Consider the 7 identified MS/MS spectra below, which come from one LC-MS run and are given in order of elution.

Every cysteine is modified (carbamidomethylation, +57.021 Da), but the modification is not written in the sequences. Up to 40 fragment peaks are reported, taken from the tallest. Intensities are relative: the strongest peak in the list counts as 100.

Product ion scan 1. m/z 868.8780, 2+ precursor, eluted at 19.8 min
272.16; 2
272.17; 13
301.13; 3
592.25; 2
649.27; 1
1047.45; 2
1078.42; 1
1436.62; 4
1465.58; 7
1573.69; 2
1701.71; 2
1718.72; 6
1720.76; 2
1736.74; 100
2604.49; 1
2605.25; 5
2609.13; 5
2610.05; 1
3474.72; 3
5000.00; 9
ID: YHSGFGNHFSSEDPR
Match probability: 0.90
Residues the ladder does not order: S3-F5, N7-F9, S10-D13, P14-R15
Peak identities:
272.17 → y2
301.13 → b2
592.25 → b5
649.27 → b6
1047.45 → b9
1436.62 → y13
1465.58 → b13
1573.69 → y14
1736.74 → p

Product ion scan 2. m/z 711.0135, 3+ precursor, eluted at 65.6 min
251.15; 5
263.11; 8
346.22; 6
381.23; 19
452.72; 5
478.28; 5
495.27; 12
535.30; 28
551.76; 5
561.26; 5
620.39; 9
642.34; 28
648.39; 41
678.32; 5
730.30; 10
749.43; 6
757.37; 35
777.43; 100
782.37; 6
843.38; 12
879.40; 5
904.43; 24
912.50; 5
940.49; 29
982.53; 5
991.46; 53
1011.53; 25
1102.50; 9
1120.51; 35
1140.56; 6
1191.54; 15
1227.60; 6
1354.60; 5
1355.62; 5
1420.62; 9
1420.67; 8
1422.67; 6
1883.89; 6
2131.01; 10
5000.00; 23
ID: HLLNGIEYAESFDFNPHK
Match probability: 0.99
Residues the ladder does not order: H1-L2, L3-N4, P16-K18
Peak identities:
251.15 → b2
263.11 → internal-FD
346.22 → b3-H2O
381.23 → y3
452.72 → y7²⁺
478.28 → b4
495.27 → y4
535.30 → b5
551.76 → y9-H2O²⁺
620.39 → a6
642.34 → y5
648.39 → b6
749.43 → a7
757.37 → y6
777.43 → b7
904.43 → y7
912.50 → a8
940.49 → b8
991.46 → y8
1011.53 → b9
1102.50 → y9-H2O
1120.51 → y9
1140.56 → b10
1191.54 → y10
1227.60 → b11
1354.60 → y11

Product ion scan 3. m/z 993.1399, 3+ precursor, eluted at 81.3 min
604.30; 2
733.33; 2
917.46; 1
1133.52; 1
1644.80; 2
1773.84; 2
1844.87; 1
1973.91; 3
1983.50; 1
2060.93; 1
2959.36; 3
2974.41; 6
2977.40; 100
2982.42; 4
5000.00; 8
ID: RAEMEKEELQSALEEAESALEQEEAK
Match probability: 0.90
Residues the ladder does not order: R1-E14, A19-L20, Q22-K26
Peak identities:
604.30 → y5
733.33 → y6
917.46 → y8
1133.52 → y10
1644.80 → b14
1773.84 → b15
1844.87 → b16
1973.91 → b17
2060.93 → b18
2977.40 → p

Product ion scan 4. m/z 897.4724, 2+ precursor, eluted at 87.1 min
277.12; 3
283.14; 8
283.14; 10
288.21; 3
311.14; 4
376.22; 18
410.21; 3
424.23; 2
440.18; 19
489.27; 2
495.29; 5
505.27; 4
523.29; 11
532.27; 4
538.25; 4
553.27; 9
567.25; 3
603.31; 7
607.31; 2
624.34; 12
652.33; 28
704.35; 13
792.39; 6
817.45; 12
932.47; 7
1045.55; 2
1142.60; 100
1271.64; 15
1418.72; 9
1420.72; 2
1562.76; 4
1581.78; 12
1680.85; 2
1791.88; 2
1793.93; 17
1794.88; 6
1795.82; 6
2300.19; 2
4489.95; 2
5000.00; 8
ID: LVYFEPLDLTADEIR
Match probability: 0.99
Residues the ladder does not order: D12-E13, I14-R15
Peak identities:
283.14 → internal-YF-CO
288.21 → y2
311.14 → internal-YF
376.22 → b3
410.21 → internal-VYF
440.18 → internal-YFE
495.29 → a4
523.29 → b4
532.27 → y4
603.31 → y5
624.34 → a5
652.33 → b5
704.35 → y6
817.45 → y7
932.47 → y8
1045.55 → y9
1142.60 → y10
1271.64 → y11
1418.72 → y12
1581.78 → y13
1680.85 → y14
1793.93 → p

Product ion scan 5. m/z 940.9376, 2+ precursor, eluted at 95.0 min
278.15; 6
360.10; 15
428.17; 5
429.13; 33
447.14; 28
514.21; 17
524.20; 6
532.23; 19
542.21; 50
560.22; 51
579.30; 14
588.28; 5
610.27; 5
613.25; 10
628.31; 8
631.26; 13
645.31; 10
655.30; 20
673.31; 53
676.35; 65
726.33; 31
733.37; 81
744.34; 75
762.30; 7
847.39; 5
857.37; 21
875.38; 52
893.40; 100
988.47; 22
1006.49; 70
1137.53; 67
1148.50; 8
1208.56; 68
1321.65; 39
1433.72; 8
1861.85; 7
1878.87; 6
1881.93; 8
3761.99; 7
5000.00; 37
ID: DDEGLLVM(ox)VCGPPGFMK
Match probability: 0.90
Residues the ladder does not order: D1-E3, G4-V9, P13-F15, M16-K17
Peak identities:
278.15 → y2
360.10 → b3
579.30 → y5
676.35 → y6
733.37 → y7
893.40 → y8
988.47 → b9
1148.50 → b10

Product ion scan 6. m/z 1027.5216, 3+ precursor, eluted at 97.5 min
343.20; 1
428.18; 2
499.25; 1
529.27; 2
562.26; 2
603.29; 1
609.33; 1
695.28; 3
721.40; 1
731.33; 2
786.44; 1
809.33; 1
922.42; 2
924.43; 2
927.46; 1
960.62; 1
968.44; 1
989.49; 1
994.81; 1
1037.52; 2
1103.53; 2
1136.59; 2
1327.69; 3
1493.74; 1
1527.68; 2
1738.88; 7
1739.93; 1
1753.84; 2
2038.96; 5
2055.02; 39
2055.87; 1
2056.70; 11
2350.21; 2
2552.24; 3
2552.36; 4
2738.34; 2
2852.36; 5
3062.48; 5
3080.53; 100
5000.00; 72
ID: VKDWSDQEILLLLEGLEMYKDDWNK
Match probability: 0.90
Residues the ladder does not order: V1-D3, S5-D6, Q7-L11, E14-G15, L16-M18, Y19-D21, D22-K25
Peak identities:
343.20 → b3
529.27 → b4
562.26 → y4
731.33 → b6
968.44 → y7
1327.69 → b11
1527.68 → y12
1739.93 → b15
1753.84 → y14
2350.21 → y19
2552.24 → y21
2738.34 → y22
3080.53 → p

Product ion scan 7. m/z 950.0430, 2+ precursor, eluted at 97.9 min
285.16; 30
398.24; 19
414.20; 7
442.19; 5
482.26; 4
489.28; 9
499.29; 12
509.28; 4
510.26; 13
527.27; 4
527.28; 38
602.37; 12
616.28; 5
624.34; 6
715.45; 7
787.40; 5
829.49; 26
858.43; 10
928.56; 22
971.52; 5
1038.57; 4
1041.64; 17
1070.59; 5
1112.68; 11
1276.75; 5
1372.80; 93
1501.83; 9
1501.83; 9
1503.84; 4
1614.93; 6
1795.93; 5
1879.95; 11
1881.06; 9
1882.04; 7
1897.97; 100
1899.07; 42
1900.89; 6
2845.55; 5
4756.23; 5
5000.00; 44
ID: NGIIEPYALVNILNSLR
Match probability: 0.99
Residues the ladder does not order: N1-I3, N14-R17
Peak identities:
285.16 → b3
398.24 → b4
489.28 → y4
499.29 → a5
509.28 → b5-H2O
510.26 → b5-NH3
527.28 → b5
602.37 → y5
624.34 → b6
715.45 → y6
787.40 → b7
829.49 → y7
858.43 → b8
928.56 → y8
971.52 → b9
1041.64 → y9
1070.59 → b10
1112.68 → y10
1372.80 → y12
1501.83 → y13
1614.93 → y14
1899.07 → p

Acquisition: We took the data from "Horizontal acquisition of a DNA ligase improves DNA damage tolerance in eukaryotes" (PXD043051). The sample originates from Adineta vaga. Sample details: material: whole animal soluble protein extract. Digest: trypsin. Mass spectrometer used: timsTOF Pro.